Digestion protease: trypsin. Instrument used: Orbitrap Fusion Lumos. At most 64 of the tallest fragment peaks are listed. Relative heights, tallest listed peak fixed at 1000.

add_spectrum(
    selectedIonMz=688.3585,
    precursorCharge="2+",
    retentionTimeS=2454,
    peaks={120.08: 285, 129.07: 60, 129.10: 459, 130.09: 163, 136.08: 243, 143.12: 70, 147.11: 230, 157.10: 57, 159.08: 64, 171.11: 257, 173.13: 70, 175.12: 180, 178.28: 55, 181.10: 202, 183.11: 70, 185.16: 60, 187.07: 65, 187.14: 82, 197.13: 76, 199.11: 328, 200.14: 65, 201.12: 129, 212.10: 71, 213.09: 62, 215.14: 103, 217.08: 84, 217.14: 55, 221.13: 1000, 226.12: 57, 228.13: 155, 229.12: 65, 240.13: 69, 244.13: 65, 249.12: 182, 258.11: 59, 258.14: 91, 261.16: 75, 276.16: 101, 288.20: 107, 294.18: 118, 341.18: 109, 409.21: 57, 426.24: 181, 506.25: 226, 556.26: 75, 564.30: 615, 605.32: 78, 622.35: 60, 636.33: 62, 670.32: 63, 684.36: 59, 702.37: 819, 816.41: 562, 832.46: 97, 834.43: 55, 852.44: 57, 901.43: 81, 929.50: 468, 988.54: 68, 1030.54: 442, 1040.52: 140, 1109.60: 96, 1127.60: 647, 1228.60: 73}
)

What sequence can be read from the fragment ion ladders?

The 2+ precursor ion, m/z 688.3585, has neutral mass 1374.702 Da.

The y ions, taken from the C-terminus, build up from water plus a proton (19.018):
y1 147.11: +128.09 = K
y2 276.16: +129.05 = E
y4 506.25: +230.09 = perhaps E + T, or M + V (order unknown)
y5 605.32: +99.07 = V
y6 702.37: +97.05 = P
y7 816.41: +114.04 = N
y8 929.50: +113.09 = L/I
y9 1030.54: +101.04 = T
y10 1127.60: +97.06 = P
Between the last y ion and the whole peptide (MH+): 248.11 = perhaps F + T (order unknown)

These steps get as far as <gap 248.11>PTLNPV<gap 230.09>EK, leaving the gaps open. Any L could be I.

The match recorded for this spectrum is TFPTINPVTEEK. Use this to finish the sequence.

248.11 Da is TF, whose residues add up to 248.116.
230.09 Da is TE, whose residues add up to 230.090.
The whole peptide comes to 1374.703 Da, against 1374.702 measured.

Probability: 0.99
Peak identities:
imm F	120.08
y1-18	129.10
y1-17	130.09
y1	147.11
PT-28 internal	171.11
VT-28 internal	173.13
PT-18 internal	181.10
VT-18 internal	183.11
TI-28 internal	187.14
PV internal	197.13
PT internal	199.11
IN-28 internal	200.14
VT internal	201.12
NP internal	212.10
TI internal	215.14
a2	221.13
IN internal	228.13
b2	249.12
y2-18	258.14
y2	276.16
PTIN internal	426.24
y4	506.25
PVTEE internal	556.26
y10^2	564.30
y5	605.32
PTINPV internal	622.35
y6-18	684.36
y6	702.37
y7	816.41
y8	929.50
y9	1030.54
y10-18	1109.60
y10	1127.60